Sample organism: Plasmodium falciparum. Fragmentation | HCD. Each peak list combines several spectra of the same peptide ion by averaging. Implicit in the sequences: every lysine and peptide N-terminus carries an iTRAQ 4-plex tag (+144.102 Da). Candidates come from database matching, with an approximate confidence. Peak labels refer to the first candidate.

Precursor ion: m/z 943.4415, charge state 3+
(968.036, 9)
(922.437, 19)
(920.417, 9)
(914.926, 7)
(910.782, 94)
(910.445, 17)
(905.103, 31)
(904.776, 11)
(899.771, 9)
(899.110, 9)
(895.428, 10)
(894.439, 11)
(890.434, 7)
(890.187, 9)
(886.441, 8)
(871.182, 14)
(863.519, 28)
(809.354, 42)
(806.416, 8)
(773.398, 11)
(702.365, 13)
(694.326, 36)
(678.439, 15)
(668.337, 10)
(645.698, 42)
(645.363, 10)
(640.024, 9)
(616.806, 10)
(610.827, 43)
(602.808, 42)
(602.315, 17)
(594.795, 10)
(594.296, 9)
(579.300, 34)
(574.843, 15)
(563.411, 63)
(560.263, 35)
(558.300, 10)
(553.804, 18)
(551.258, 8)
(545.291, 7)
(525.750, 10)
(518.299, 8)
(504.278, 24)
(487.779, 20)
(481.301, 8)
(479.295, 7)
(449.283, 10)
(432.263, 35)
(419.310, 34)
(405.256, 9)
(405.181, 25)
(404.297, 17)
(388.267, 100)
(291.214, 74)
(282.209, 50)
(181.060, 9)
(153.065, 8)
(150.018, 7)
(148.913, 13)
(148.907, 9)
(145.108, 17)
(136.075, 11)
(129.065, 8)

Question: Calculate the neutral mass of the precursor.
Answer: By the relation M = (m/z − 1.00728) × 3, M is 2827.303 Da.

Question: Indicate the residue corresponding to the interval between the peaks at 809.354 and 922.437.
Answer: The spacing comes out at 113.083. That corresponds to leucine or isoleucine (L/I), residue mass 113.084.

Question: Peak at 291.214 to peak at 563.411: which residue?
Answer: Gap 272.197: lysine (K) with an iTRAQ 4-plex tag, residue mass 272.197.

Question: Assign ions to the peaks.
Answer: 291.214 (y1 +K), 563.411 (y2 +K), 282.209 (y2(2+)), 678.439 (y3 +D), 863.519 (y5 +GQ), 432.263 (y5(2+)), 553.804 (y7(2+) +NE), 610.827 (y8(2+) +N), 668.337 (y9(2+) +D), 806.416 (y11(2+) +IY), 579.300 (b3 +RYD), 694.326 (b4 +D), 809.354 (b5 +D), 405.181 (b5(2+)), 922.437 (b6 +I), 525.750 (b7(2+) +Q), 487.779 (y6-H2O(2+)), 545.291 (y7-NH3(2+)), 602.315 (y8-NH3(2+)), 560.263 (b8-H3PO4(2+)), 616.806 (b9-H3PO4(2+)), 894.439 (a6), 910.782 (precursor-H3PO4(3+)), 136.075 (imm Y), 145.108 (cleaved tag), 895.428 (a6+i)

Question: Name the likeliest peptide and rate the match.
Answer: {"RYDDDIQS[Phospho]IYDNNEGQDKK": 0.99}

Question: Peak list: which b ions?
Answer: b3, b4, b5, b6 and b7.